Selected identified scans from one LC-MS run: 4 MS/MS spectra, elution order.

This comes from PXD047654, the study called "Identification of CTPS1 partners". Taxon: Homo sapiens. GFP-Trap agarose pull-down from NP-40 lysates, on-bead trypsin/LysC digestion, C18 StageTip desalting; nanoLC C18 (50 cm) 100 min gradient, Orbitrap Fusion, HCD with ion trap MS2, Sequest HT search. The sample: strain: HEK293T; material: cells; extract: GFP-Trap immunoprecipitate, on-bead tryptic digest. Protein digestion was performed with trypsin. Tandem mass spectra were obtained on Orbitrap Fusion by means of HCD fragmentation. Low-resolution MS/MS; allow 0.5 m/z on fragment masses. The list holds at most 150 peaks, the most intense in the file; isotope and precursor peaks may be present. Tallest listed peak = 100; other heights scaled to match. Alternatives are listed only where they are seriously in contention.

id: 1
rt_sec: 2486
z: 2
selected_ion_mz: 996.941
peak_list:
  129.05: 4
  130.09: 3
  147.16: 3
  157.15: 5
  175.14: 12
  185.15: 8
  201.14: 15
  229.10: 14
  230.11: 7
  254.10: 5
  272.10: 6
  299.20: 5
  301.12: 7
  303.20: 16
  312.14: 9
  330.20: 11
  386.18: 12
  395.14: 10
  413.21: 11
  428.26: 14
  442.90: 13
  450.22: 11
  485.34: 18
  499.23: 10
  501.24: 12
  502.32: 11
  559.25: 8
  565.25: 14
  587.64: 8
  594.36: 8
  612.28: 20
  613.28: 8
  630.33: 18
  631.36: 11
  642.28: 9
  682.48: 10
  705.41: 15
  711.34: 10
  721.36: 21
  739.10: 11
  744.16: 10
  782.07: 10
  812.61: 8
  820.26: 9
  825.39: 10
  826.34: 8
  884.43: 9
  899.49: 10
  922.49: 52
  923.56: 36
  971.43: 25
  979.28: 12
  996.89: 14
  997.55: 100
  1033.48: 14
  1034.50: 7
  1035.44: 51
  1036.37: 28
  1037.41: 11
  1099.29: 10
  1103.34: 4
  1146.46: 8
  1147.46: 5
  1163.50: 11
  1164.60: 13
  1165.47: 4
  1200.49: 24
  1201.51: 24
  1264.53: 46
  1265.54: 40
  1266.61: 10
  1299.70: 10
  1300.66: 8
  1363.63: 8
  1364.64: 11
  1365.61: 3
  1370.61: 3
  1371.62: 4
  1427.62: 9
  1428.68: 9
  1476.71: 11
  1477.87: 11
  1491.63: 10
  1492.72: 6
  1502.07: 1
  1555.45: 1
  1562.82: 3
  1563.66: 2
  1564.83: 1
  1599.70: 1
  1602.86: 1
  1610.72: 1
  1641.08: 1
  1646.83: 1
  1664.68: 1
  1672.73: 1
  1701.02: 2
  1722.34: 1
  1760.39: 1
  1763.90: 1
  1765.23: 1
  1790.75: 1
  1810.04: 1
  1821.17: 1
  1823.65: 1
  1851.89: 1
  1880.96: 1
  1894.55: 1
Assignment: DLTTAGAVTQC[+47.9847]YRDM[+15.9949]GAR
ID confidence: strong, 90%
Fragment assignments: y1-H2O = 157.15, y1 = 175.14, a2 = 201.14, b2 = 229.10, y3 = 303.20, b3-H2O = 312.14, b3 = 330.20, b4-H2O = 413.21, y4 = 450.22, b5 = 502.32, b6 = 559.25, y5 = 565.25, b7-H2O = 612.28, b7-H2O+i = 613.28, b7 = 630.33, y11^2 = 682.48, b8-H2O = 711.34, y6 = 721.36, y14^2 = 782.07, y7 = 884.43, y8 = 1035.44, y8+i = 1036.37, y9-NH3 = 1146.46, y9-NH3+i = 1147.46, y9 = 1163.50, y10 = 1264.53, y10+i = 1265.54, y11 = 1363.63, b13 = 1428.68, y13 = 1491.63, y13+i = 1492.72, y14 = 1562.82, y14+i = 1563.66, b15-H2O = 1672.73

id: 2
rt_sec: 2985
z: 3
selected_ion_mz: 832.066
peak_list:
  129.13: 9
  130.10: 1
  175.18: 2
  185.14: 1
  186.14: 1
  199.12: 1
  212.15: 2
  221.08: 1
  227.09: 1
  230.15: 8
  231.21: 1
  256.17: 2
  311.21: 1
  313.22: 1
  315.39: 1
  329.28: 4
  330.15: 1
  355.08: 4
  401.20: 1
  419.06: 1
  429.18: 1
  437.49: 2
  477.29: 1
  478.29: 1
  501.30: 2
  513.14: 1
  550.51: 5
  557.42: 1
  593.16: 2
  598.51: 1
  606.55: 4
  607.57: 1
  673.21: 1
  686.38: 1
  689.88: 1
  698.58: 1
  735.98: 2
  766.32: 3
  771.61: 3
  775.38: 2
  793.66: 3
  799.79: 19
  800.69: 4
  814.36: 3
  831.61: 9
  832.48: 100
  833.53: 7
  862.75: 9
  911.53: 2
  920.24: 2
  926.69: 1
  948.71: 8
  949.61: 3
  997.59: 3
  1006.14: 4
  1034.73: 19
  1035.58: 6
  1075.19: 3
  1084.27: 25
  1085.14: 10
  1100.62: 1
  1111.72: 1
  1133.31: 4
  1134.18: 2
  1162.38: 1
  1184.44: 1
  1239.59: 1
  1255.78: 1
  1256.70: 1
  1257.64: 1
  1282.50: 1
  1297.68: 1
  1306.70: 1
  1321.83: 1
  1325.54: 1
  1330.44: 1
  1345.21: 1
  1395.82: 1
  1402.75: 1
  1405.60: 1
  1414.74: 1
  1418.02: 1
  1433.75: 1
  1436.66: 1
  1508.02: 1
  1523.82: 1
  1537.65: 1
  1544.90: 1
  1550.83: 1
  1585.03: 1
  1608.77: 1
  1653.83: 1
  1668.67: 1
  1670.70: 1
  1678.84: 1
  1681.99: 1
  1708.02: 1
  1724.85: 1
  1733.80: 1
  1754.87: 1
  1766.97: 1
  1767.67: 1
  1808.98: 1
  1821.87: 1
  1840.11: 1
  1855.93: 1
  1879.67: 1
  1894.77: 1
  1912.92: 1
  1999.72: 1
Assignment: TKVGDGDLS[+79.9663]AEEIPENEVSLRR
ID confidence: strong, 95%
Fragment assignments: y1 = 175.18, b2-H2O = 212.15, b2 = 230.15, b3-H2O = 311.21, y2-H2O = 313.22, b3 = 329.28, y7^2 = 437.49, b9^2 = 477.29, b5 = 501.30, y9^2 = 550.51, b12-H3PO4^2 = 593.16, b7 = 673.21, y12^2 = 735.98, y13^2 = 771.61, p-H3PO4^3 = 799.79, y15-H3PO4^2 = 862.75, y15^2 = 911.53, y16-H3PO4^2 = 920.24, y17-H3PO4^2 = 948.71, y17^2 = 997.59, y18-H3PO4^2 = 1006.14, y19-H3PO4^2 = 1034.73, b21-H3PO4^2 = 1111.72, y20^2 = 1133.31, b12-H3PO4 = 1184.44, b12 = 1282.50, b13-H3PO4 = 1297.68, y15 = 1821.87

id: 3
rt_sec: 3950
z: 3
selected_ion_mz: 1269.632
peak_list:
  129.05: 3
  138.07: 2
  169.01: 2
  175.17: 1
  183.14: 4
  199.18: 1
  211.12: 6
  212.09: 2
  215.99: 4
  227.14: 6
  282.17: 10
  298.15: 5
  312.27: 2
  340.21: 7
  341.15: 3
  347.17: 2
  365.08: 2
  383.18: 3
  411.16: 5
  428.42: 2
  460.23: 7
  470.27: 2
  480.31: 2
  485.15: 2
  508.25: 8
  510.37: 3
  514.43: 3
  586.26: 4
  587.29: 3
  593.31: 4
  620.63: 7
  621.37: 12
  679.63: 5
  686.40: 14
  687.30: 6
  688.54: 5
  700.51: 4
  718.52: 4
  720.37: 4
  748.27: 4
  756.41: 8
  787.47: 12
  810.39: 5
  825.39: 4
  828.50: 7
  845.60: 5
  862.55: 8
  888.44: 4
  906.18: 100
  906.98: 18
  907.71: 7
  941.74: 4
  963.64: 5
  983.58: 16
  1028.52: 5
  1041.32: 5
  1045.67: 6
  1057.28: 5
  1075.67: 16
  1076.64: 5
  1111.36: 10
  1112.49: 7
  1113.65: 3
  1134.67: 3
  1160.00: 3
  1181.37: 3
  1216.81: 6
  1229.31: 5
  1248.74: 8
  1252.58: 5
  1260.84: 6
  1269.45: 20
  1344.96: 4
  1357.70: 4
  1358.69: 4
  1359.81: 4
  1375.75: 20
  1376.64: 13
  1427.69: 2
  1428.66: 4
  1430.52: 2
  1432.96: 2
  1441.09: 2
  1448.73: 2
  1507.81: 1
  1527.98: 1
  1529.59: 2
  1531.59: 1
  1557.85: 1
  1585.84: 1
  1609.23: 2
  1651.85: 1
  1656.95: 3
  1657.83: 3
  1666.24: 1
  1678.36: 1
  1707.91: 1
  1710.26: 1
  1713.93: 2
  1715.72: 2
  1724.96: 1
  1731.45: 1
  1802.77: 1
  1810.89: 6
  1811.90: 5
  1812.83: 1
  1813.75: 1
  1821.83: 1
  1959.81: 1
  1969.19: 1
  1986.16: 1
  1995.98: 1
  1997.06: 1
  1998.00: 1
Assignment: TNMSSVKNPESTVPIAPELPPSTSTEQPVTPEPTSR at M+1
ID confidence: very strong, 99%
Fragment assignments: b2 = 215.99, b3 = 347.17, y4 = 460.23, b9^2 = 480.31, y6 = 686.40, y6+i = 687.30, b7 = 748.27, y14-H2O^2 = 756.41, y7 = 787.47, b8 = 862.55, y17^2 = 906.18, y9 = 983.58, y20^2 = 1075.67, y21^2 = 1111.36, b13-H2O = 1357.70, b13-NH3 = 1358.69, y26^2 = 1359.81, b13 = 1375.75, b13+i = 1376.64, y13 = 1428.66, b16 = 1656.95, b16+i = 1657.83, y17 = 1810.89, y17+i = 1811.90

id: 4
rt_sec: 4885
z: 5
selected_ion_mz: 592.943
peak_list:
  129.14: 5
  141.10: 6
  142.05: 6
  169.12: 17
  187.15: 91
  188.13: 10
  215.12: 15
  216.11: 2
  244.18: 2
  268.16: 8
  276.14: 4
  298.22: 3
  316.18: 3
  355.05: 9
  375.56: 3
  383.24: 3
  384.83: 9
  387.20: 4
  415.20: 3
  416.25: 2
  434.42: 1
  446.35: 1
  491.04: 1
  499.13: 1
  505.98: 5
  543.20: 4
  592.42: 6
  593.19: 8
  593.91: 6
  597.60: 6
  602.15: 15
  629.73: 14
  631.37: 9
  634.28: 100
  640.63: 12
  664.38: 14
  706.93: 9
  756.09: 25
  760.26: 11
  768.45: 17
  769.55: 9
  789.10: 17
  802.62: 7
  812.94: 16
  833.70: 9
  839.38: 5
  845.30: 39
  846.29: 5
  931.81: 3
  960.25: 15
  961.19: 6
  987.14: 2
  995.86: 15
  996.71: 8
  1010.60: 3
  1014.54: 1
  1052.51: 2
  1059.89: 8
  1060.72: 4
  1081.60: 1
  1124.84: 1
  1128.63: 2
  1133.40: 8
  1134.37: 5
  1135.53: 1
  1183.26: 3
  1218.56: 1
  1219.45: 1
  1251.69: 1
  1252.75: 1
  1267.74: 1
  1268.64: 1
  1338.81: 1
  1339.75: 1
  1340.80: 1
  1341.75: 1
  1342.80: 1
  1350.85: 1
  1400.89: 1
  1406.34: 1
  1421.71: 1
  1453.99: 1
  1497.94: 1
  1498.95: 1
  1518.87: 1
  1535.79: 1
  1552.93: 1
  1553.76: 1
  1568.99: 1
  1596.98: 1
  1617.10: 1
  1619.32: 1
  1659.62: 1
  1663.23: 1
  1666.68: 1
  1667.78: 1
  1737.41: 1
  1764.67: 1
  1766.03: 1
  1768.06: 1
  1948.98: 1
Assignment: N[+0.9840]VTLPAVFKAPIRPDIVNFVHTNLRK
ID confidence: strong, 90%
Fragment assignments: y1-H2O = 129.14, a2 = 187.15, b2 = 215.12, b3-H2O = 298.22, b3 = 316.18, y6^2 = 384.83, y15-H2O^3 = 602.15, y5 = 631.37, y16^3 = 640.63, y17^3 = 664.38, y18^3 = 706.93, y19^3 = 756.09, y6 = 768.45, y6+i = 769.55, y20^3 = 789.10, y21^3 = 812.94, y22^3 = 845.30, y16^2 = 960.25, y17^2 = 995.86, y18^2 = 1059.89, y19^2 = 1133.40